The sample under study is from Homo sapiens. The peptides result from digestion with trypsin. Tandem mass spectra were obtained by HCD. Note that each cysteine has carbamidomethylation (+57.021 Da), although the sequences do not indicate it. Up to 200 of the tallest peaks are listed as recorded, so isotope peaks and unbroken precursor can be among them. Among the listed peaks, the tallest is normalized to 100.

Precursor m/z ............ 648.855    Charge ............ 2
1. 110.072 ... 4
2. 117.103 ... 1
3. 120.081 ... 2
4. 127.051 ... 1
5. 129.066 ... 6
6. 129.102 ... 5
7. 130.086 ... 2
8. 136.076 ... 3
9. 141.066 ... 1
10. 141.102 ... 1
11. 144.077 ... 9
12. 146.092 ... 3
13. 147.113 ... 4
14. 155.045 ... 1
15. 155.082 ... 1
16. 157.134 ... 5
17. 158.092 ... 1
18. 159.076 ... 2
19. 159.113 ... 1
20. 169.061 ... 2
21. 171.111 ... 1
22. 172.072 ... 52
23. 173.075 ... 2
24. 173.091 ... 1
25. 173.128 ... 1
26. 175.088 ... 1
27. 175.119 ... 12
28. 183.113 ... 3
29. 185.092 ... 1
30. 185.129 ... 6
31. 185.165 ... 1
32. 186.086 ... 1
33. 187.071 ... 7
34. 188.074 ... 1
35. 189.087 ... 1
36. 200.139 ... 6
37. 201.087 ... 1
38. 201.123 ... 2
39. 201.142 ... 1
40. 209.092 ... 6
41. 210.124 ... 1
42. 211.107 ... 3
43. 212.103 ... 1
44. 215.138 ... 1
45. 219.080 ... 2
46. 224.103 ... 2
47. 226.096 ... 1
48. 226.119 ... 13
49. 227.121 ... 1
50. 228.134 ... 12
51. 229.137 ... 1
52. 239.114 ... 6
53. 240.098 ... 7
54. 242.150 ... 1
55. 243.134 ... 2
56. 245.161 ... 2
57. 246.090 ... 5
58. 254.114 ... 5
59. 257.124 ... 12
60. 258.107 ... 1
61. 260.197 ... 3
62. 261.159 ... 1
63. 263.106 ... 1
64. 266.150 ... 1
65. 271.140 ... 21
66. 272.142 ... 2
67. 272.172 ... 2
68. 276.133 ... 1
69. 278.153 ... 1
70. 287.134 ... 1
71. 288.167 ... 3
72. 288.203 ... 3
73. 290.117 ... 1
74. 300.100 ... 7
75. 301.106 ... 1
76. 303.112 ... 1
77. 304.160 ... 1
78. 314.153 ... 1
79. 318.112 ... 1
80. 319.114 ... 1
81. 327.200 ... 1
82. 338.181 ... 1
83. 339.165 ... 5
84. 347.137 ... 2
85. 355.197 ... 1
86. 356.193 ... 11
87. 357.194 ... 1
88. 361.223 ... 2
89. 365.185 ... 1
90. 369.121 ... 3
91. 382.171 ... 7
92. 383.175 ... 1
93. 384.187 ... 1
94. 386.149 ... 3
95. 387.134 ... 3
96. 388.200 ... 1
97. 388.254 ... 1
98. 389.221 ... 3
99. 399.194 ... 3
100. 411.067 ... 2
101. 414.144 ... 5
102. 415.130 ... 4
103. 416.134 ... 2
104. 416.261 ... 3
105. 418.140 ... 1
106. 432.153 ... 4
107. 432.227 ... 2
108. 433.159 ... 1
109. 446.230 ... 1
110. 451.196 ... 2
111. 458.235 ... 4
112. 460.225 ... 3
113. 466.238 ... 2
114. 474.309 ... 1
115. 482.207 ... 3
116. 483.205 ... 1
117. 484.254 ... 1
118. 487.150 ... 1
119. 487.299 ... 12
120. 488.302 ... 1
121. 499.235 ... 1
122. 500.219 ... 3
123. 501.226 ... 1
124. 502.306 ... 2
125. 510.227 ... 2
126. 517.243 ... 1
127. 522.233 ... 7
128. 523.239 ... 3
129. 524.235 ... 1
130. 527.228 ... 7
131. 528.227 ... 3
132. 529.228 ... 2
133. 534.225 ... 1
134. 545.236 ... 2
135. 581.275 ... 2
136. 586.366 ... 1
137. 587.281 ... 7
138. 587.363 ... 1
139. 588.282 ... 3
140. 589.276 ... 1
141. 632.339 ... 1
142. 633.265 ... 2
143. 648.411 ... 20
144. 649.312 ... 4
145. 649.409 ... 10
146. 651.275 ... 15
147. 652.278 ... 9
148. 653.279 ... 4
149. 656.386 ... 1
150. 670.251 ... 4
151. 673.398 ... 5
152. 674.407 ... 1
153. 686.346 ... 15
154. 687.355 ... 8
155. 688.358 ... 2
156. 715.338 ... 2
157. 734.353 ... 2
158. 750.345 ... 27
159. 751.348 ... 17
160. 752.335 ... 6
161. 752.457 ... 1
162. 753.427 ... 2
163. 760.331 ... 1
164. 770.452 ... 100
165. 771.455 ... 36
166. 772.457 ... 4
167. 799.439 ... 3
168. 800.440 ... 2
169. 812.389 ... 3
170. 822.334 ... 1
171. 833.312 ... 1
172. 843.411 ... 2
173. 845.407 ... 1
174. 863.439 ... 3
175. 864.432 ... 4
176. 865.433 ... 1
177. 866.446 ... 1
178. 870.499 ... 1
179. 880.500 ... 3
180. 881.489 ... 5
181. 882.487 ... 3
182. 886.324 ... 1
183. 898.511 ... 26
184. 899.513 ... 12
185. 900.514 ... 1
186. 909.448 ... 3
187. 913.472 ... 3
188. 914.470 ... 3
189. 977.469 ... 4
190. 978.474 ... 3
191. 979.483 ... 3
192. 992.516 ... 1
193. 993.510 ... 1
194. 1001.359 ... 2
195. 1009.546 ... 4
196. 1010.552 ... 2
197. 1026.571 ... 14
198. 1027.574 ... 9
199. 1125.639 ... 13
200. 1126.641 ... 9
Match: (+43.01)-QVQQPSVAQLR [99%]
Modified residues: carbamylation on the N-terminus
Cleavages seen: 10 of 10
Peaks accounted for: 175.119: y1, 288.203: y2, 416.261: y3, 487.299: y4, 586.366: y5, 673.398: y6, 770.452: y7, 898.511: y8, 1026.571: y9, 1125.639: y10, 172.072: b1, 271.140: b2, 399.194: b3, 158.092: y1-NH3, 753.427: y7-NH3, 880.500: y8-H2O, 881.489: y8-NH3, 1009.546: y9-NH3, 254.114: b2-NH3, 382.171: b3-NH3, 510.227: b4-NH3, 863.439: b8-H2O, 144.077: a1, 171.111: int. VA, 185.092: int. PS, 200.139: int. VQ-CO, 226.119: int. QP, 228.134: int. VQ, 242.150: int. QL, 257.124: int. QQ, 355.197: int. PSVA, 356.193: int. VQQ, 173.075: b1 13C, 201.142: int. VQ-CO 13C, 227.121: int. QP 13C, 229.137: int. VQ 13C, 272.142: b2 13C, 357.194: int. VQQ 13C, 383.175: b3-NH3 13C, 488.302: y4 13C, 674.407: y6 13C, 771.455: y7 13C, 772.457: y7 13C2, 882.487: y8-NH3 13C, 899.513: y8 13C, 900.514: y8 13C2, 1010.552: y9-NH3 13C, 1027.574: y9 13C, 1126.641: y10 13C